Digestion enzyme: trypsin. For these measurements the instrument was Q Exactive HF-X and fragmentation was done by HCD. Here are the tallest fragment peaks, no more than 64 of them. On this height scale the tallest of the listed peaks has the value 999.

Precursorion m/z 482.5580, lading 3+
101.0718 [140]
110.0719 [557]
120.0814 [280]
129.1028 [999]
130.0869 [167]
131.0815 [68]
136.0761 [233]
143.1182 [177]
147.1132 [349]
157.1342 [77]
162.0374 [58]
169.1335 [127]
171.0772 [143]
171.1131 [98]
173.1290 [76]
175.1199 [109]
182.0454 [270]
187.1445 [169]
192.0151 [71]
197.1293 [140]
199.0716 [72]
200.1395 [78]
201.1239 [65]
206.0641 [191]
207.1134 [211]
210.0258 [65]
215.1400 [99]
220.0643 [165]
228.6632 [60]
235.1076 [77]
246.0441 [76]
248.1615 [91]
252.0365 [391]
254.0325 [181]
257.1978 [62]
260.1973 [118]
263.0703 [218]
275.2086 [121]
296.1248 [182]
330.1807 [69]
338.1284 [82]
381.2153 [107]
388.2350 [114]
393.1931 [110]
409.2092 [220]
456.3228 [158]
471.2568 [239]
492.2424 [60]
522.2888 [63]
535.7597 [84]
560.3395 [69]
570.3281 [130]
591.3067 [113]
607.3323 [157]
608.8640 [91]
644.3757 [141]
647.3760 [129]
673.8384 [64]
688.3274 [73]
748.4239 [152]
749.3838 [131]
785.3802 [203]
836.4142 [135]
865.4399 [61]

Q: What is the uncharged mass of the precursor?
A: Neutral mass: 1444.652 Da; formula: (m/z − 1.00728) × 3.

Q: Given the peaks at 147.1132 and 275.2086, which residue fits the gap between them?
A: Spacing 128.0954 -> lysine (K), residue mass 128.0950.

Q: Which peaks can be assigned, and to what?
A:
129.1028 → y1-18
147.1132 → y1
120.0814 → imm F
263.0703 → b2
130.0869 → y1-17
836.4142 → y8
749.3838 → y7
275.2086 → y2
591.3067 → y5
535.7597 → y10^2
199.0716 → b2-64
257.1978 → y2-18
492.2424 → y9^2

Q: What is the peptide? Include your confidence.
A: DM(ox)LSFSGTSNDKK
P(correct): 0.99
Not ruled out: none close
Apparently also in the isolation window: KNLDVQTSAQITK/3 at m/z 482.60, with y2 248.1615, b4 471.2568, y5 560.3395, b5 570.3281, y6 647.3760, y7 748.4239